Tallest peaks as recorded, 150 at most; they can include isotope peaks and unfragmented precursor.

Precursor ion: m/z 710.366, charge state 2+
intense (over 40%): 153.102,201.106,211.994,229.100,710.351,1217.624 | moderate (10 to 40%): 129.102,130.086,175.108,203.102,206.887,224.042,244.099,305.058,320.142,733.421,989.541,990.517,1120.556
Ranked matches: {"TTPMANASTIERK": "good, 90%"}
Modifications: none
Share of listed intensity explained: 34%
Organism: Bacillus subtilis
Residues whose order the peaks leave open: A5-A7, S8-K13
Peaks accounted for: 733.421 y6, 989.541 y9, 1120.556 y10, 1217.624 y11, 203.102 b2, 129.102 y1-H2O, 130.086 y1-NH3, 175.108 a2

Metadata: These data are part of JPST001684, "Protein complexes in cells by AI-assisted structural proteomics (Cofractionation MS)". Origin (species): Bacillus subtilis subsp. subtilis str. 168. Experimental condition: strain: 168. Digestion was done with trypsin. Spectra from Q Exactive.